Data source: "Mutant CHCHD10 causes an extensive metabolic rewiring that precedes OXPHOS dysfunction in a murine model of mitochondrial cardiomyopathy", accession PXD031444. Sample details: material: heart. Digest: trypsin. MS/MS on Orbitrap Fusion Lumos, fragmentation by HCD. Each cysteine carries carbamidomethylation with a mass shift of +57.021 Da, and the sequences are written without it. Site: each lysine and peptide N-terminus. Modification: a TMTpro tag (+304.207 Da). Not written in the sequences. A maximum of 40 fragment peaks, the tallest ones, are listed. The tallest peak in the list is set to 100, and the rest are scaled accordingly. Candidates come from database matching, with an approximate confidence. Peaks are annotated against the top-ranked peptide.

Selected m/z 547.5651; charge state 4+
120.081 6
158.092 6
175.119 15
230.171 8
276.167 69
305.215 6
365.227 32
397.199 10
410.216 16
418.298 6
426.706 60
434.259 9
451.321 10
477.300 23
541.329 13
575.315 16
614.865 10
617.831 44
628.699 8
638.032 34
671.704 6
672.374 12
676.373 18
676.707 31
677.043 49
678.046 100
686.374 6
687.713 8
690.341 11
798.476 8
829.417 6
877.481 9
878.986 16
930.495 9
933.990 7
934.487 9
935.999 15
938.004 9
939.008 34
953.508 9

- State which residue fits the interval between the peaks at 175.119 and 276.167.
  The separation is 101.048, consistent with threonine (T) at residue mass 101.048.

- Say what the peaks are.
  175.119 = y1 +R; 276.167 = y2 +T; 575.315 = y5 +AVE; 690.341 = y6 +D; 617.831 = y10 2+; 477.300 = b3 2+ +KTD; 541.329 = b4 2+ +Q; 614.865 = b5 2+ +F; 638.032 = b11 3+; 158.092 = y1-NH3; 829.417 = y7-NH3; 120.081 = F immonium; 305.215 = cleaved tag

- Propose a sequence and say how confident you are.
  KTDQFLRDAVETR [0.99]

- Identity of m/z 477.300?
  Peak m/z 477.300 -> b3 2+: the first 3 residues (KTD), charge 2+.

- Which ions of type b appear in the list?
  b3, b4, b5 and b11.